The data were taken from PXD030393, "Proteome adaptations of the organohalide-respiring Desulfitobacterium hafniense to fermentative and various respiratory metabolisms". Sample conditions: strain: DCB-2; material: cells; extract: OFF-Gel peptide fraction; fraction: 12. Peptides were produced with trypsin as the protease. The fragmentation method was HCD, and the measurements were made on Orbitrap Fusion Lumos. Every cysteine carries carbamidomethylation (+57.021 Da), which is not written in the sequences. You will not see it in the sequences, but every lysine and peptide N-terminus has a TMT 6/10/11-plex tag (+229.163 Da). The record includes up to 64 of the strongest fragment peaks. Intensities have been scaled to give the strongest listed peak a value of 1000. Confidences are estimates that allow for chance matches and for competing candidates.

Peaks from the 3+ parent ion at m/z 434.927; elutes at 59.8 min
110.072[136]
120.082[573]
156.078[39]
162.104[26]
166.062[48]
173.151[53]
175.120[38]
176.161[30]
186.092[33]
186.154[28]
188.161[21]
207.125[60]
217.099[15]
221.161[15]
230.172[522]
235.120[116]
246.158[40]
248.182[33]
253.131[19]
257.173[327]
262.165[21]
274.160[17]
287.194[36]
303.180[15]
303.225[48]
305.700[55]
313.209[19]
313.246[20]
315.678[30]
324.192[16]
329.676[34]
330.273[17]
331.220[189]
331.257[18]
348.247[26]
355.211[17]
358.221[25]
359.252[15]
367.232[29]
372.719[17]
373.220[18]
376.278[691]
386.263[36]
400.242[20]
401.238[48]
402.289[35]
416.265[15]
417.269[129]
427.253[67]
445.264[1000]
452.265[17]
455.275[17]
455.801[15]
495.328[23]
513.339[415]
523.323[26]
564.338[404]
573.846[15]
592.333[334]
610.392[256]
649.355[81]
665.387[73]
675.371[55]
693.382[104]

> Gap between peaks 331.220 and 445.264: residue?
Gap 114.044: asparagine (N), residue mass 114.043.

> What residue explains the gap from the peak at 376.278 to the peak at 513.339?
Here the gap is 137.061, a match for histidine (H) with its residue mass of 137.059.

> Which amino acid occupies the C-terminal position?
Lysine, K.

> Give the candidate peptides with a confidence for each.
TNFTPHK (99%)

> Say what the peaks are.
445.26 (b2), 376.28 (y1), 120.08 (F immonium), 230.17 (intact tag), 513.34 (y2), 564.34 (a3), 592.33 (b3), 257.17 (y2^2+), 610.39 (y3), 331.22 (b1), 110.07 (H immonium), 417.27 (a2), 235.12 (internal PH), 693.38 (b4), 665.39 (a4), 427.25 (b2-H2O), 207.13 (internal PH-CO), 305.70 (y3^2+), 675.37 (b4-H2O), 303.23 (a1), 495.33 (y2-H2O), 359.25 (y1-NH3)

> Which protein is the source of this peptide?
Sigma54 specific transcriptional regulator, Fis family (Dhaf_1014, B8FYI7), residues 279 to 285.

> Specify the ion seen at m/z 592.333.
Assignment for m/z 592.333: b3, i.e. the first 3 residues (TNF), charge 1+.

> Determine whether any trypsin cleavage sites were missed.
Count: 0.

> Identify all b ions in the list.
b1, b2, b3 and b4.